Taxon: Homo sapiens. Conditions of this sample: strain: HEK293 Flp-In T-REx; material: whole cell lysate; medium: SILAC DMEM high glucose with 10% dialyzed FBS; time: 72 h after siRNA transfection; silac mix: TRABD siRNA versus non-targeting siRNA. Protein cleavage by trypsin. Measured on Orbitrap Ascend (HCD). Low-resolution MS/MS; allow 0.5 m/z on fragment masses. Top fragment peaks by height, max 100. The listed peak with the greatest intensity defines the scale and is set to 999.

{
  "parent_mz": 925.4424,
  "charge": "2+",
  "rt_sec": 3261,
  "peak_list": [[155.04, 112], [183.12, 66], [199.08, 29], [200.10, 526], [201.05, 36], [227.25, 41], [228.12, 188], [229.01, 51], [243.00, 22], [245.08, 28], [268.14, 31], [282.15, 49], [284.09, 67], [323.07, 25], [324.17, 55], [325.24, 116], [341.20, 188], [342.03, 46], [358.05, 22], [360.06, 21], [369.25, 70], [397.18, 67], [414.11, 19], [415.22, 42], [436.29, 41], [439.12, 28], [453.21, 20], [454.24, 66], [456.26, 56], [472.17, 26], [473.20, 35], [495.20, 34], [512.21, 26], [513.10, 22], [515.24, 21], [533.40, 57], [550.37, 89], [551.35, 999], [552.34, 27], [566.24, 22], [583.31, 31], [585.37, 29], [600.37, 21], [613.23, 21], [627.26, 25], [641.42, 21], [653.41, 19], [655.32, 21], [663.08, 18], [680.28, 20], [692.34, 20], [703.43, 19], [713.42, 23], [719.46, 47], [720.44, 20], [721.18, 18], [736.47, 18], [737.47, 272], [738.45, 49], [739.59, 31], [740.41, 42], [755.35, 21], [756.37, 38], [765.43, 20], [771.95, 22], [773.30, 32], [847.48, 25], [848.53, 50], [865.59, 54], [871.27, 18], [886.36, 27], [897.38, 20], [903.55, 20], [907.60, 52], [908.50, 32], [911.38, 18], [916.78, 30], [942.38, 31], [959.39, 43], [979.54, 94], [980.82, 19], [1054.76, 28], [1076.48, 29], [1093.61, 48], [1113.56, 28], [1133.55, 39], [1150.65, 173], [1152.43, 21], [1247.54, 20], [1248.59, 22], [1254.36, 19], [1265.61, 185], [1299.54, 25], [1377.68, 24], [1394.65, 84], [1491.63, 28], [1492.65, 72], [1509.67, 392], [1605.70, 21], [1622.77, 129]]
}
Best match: NLIDEDGNNQWPEGLK(+8)
Conf.: 0.99
Next best: none
Modifications: a heavy SILAC label on K16
Chemical formula: C73[13C]6H120N20[15N]2O29
Calculated mass: 1848.8734 Da
Intensity explained: 70%
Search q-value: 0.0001
Peak labels:
- y1, 155.04
- a2, 200.10
- b2, 228.12
- y2, 268.14
- b3-NH3, 324.17
- y3, 325.24
- b3, 341.20
- y4-H2O, 436.29
- y4, 454.24
- b4, 456.26
- y5-H2O, 533.40
- y5, 551.35
- y5 13C, 552.34
- b5, 585.37
- y6-H2O, 719.46
- y6, 737.47
- y6 13C, 738.45
- b7-NH3, 740.41
- y13++, 755.35
- y7-H2O, 847.48
- y7-NH3, 848.53
- y7, 865.59
- y8, 979.54
- y9-NH3, 1076.48
- y9, 1093.61
- b10, 1113.56
- y10-NH3, 1133.55
- y10, 1150.65
- y11-NH3, 1248.59
- y11, 1265.61
- b11, 1299.54
- y12-NH3, 1377.68
- y12, 1394.65
- y13-H2O, 1491.63
- y13-NH3, 1492.65
- y13, 1509.67
- y14-NH3, 1605.70
- y14, 1622.77